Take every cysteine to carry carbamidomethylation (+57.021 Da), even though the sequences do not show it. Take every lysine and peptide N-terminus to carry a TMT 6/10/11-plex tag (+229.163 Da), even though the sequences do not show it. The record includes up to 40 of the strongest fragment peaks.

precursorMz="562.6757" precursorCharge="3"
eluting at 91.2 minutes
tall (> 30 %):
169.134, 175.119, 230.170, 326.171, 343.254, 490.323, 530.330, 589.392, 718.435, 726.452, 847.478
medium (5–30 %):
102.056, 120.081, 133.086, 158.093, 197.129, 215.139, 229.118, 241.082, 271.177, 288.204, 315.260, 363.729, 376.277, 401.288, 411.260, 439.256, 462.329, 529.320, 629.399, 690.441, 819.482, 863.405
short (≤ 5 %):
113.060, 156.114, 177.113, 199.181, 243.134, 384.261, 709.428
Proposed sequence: LFVEEIPVEIIR, probability 0.99
Calculated mass: 1684.9966 Da | Precursor error: +5.1 ppm | Explained intensity: 93% | Cleavages seen: 11 of 11 | Order taken from the database: none
What each peak is:
immonium E 102.056
immonium F 120.081
y1-NH3 158.093
int(PV-CO) 169.134
y1 175.119
int(PV) 197.129
int(EI-CO) 215.139
int(VE) 229.118
cleaved tag 230.170
int(EI) 243.134
y2-NH3 271.177
y2 288.204
a1 315.260
int(PVE) 326.171
b1 343.254
y6(2+) 363.729
y3-NH3 384.261
y3 401.288
int(EIPV) 439.256
a2 462.329
b2 490.323
y4 530.330
b3 589.392
y5 629.399
a4 690.441
y6-NH3 709.428
b4 718.435
y6 726.452
a5 819.482
b5 847.478

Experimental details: The specimen is from Mus musculus. Recorded for this sample: material: skeletal muscle. Protease used: trypsin. The spectra were recorded on Q Exactive HF.